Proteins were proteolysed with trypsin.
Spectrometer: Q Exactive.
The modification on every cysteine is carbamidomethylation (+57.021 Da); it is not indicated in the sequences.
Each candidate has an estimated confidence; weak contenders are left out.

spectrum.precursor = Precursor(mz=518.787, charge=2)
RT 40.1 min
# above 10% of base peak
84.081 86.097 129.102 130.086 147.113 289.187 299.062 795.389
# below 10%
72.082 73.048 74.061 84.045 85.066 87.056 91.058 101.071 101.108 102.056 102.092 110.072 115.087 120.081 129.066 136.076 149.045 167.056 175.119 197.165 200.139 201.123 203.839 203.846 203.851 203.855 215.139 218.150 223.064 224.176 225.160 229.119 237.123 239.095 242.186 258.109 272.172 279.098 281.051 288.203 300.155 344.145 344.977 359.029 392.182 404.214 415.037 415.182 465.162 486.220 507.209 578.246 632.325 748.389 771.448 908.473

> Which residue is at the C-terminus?
That is lysine (K).

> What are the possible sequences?
KLYDIDAAK
P(correct): 99%
Not ruled out: nothing close

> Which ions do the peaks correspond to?
immonium K-NH3 84.08 | immonium L/I 86.10 | a1+ 101.11 | y1-H2O+ 129.10 | y1-NH3+ 130.09 | immonium Y 136.08 | y1+ 147.11 | y2-H2O+ 200.14 | y2-NH3+ 201.12 | y2+ 218.15 | b2-H2O+ 224.18 | b2-NH3+ 225.16 | b2+ 242.19 | internal-DAA 258.11 | y3+ 289.19 | internal-IDA 300.16 | internal-DID 344.15 | internal-LYD 392.18 | y4+ 404.21 | internal-DIDA 415.18 | internal-YDID 507.21 | y6+ 632.33 | b6+ 748.39 | y7+ 795.39 | y8+ 908.47